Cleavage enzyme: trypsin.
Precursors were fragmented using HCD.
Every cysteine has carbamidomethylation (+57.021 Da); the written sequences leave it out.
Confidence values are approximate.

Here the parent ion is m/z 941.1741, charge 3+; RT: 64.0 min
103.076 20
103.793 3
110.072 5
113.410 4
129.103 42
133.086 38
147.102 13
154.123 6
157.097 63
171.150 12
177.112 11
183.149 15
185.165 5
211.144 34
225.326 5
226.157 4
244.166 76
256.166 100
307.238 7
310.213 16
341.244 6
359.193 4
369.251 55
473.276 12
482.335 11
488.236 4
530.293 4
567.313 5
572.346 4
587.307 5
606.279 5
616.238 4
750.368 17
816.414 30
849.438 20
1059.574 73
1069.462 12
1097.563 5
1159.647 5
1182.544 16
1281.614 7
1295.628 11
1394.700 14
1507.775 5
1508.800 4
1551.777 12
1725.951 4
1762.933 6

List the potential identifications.
* (+43.01)-IVLLDESFHPLNELVPLVYVEDPK: fairly confident, 90%

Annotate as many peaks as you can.
| m/z | ion |
|---|---|
| 244.166 | y2 |
| 359.193 | y3 |
| 488.236 | y4 |
| 587.307 | y5 |
| 750.368 | y6 |
| 849.438 | y7 |
| 1059.574 | y9 |
| 530.293 | y9++ |
| 157.097 | b1 |
| 256.166 | b2 |
| 369.251 | b3 |
| 482.335 | b4 |
| 1097.563 | b9 |
| 1762.933 | b15 |
| 226.157 | y2-H2O |
| 129.103 | a1 |
| 183.149 | internal PL-CO |
| 211.144 | internal PL |
| 310.213 | internal LVP |
| 473.276 | internal PLVY |
| 567.313 | internal PLNEL |
| 572.346 | internal PLVYV |
| 110.072 | Imm-H |

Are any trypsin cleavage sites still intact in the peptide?
Zero.

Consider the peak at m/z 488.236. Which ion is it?
Ion y4 is the peak at m/z 488.236: the last 4 residues (EDPK), charge 1+.

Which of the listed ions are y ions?
y2, y3, y4, y5, y6, y7 and y9.

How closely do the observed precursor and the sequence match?
Computed m/z 941.1723, giving +2.0 ppm error.